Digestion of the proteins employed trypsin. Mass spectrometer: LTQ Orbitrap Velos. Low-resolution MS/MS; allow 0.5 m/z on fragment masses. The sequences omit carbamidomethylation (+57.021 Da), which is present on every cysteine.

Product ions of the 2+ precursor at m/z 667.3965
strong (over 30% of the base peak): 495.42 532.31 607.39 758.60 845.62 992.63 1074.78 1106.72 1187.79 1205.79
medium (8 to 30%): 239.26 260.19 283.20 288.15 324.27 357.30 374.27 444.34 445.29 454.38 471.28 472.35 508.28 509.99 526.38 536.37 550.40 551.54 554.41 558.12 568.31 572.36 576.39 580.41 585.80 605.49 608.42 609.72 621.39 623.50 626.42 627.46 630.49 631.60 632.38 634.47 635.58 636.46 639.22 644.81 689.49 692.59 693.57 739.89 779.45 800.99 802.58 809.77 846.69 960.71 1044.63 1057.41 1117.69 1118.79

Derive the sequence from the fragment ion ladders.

With a charge of 2+, the precursor at m/z 667.3965 amounts to 1332.778 Da as a neutral molecule.

The y series is read from the C-terminus and starts from water plus a proton (19.018):
y2 260.19: +241.17 = a gap that may be K/Q + L/I (this step gives no order)
y3 374.27: +114.08 = N
y5 532.31: +158.04 = a gap that may be A + S, or G + T (this step gives no order)
y7 758.60: +226.29 = a gap that may be E + P, or L/I + L/I (this step gives no order)
y8 845.62: +87.02 = S
y9 992.63: +147.01 = F
y10 1106.72: +114.09 = N
y11 1205.79: +99.07 = V
Last y ion to whole peptide (MH+): 128.00 = K/Q

b fragments, read from the N-terminus, starting with one proton (1.007):
b ion 576.39: +575.38 = residues left unassigned
b ion 689.49: +113.10 = L/I
b ion 802.58: +113.09 = L/I
b ion 960.71: +158.13 = a gap that may be A + S, or G + T (this step gives no order)
b ion 1074.78: +114.07 = N
b ion 1187.79: +113.01 = L/I
The gap from the last b ion to the whole peptide (MH+, less water) is 127.99, which corresponds to K/Q

The steps fix (K/Q)VNFSLL<158.13>NL(K/Q), where a mass stands for residues that they leave open. L stands for leucine or isoleucine, which have the same mass.

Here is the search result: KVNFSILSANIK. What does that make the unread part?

Gap 158.13 -> SA (158.069)
Whole peptide: calculated 1332.777 Da, measured 1332.778.

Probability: 0.99
Assignments: 260.19 is y2+; 324.27 is b3-H2O+; 357.30 is y3-NH3+; 374.27 is y3+; 471.28 is b4-H2O+; 472.35 is b4-NH3+; 532.31 is y5+; 576.39 is b5+; 627.46 is y6-H2O+; 689.49 is b6+; 758.60 is y7+; 802.58 is b7+; 845.62 is y8+; 846.69 is y8+ 13C; 960.71 is b9+; 992.63 is y9+; 1074.78 is b10+; 1106.72 is y10+; 1187.79 is b11+; 1205.79 is y11+